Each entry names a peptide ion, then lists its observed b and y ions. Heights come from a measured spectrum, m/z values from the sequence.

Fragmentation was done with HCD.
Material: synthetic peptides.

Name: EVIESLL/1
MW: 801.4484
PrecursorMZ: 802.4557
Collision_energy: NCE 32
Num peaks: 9
132.102 5 y1
229.118 100 b2
245.186 15 y2
332.218 4 y3
342.202 55 b3
461.261 5 y4
471.245 27 b4
558.277 23 b5
671.361 3 b6

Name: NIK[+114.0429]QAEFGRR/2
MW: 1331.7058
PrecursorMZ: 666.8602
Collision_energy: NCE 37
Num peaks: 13
175.119 100 y1
228.134 17 b2
388.242 8 y3
432.228 6 y7^2
470.272 46 b3
535.310 40 y4
553.297 63 y8^2
609.839 44 y9^2
664.353 13 y5
735.390 26 y6
863.448 32 y7
1105.586 23 y8
1158.601 22 b9

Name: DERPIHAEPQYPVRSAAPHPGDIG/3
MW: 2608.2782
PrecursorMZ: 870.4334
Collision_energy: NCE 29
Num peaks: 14
401.178 9 b3
458.225 73 y5
474.730 6 b8^2
587.286 6 b10^2
668.818 3 b11^2
692.336 3 y7
831.423 9 y16^2
923.963 3 b16^2
948.453 12 b8
959.482 21 b17^2
1008.008 3 b18^2
1076.538 100 b19^2
1077.544 24 y11
1105.061 3 y21^2

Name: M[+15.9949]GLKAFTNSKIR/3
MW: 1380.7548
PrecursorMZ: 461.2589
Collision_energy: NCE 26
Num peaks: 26
175.119 48 y1
205.064 28 b2
208.653 9 y3^2
252.169 37 y4^2
288.203 56 y2
309.190 46 y5^2
318.148 33 b3
332.678 9 b6^2
359.714 50 y6^2
383.202 33 b7^2
416.298 50 y3
433.248 37 y7^2
446.243 7 b4
468.767 100 y8^2
483.739 7 b9^2
503.330 98 y4
517.280 11 b5
532.814 80 y9^2
617.373 59 y5
617.867 41 y11^2
664.349 19 b6
718.421 20 y6
765.396 22 b7
865.489 7 y7
879.439 4 b8
936.526 7 y8

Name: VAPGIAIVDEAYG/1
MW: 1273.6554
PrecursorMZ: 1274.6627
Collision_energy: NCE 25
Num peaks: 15
268.166 12 b3
325.187 4 b4
438.271 17 b5
509.308 37 b6
622.392 82 b7
653.278 3 y6
721.461 50 b8
766.362 5 y7
836.488 13 b9
837.399 5 y8
965.530 44 b10
1036.567 68 b11
1104.557 100 y11
1175.594 2 y12
1199.631 26 b12

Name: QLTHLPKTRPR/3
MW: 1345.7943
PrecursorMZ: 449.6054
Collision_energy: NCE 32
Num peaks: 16
175.119 12 y1
242.150 5 b2
265.164 2 y4^2
272.172 7 y2
329.211 3 y5^2
343.198 2 b3
377.738 91 y6^2
434.280 71 y7^2
502.809 39 y8^2
529.320 5 y4
553.333 100 y9^2
586.849 2 b10^2
609.875 13 y10^2
657.415 3 y5
754.468 36 y6
867.552 3 y7